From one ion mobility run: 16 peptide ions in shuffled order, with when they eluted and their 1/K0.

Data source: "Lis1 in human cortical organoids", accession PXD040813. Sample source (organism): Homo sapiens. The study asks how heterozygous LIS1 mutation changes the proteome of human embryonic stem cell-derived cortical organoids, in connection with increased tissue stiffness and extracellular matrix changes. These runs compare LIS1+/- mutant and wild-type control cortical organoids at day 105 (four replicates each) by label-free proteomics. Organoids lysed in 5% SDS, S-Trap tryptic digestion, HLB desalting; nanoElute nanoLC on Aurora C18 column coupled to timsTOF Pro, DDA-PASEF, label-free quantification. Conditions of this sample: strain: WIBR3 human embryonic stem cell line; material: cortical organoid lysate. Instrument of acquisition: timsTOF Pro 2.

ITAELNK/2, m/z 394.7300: 11.8 min, 1/K0 0.711
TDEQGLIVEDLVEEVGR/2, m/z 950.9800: 80.9 min, 1/K0 1.069
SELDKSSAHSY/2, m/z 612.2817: 8.9 min, 1/K0 0.909
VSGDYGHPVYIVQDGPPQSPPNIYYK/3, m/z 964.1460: 55.4 min, 1/K0 0.967
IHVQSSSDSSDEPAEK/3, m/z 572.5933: 9.6 min, 1/K0 0.763
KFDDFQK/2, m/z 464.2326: 11.8 min, 1/K0 0.786
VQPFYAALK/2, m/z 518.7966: 44.7 min, 1/K0 0.879
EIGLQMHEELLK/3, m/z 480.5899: 48.2 min, 1/K0 0.801
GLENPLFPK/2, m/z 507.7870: 48.5 min, 1/K0 0.834
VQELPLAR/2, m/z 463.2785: 29.6 min, 1/K0 0.797
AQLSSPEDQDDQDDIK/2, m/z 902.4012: 25.6 min, 1/K0 1.066
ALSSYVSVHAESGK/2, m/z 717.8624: 25.2 min, 1/K0 0.993
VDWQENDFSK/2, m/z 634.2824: 35.4 min, 1/K0 0.898
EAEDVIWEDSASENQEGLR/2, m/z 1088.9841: 51.8 min, 1/K0 1.124
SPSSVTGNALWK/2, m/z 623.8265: 35.9 min, 1/K0 0.887
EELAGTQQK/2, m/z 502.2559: 5.7 min, 1/K0 0.791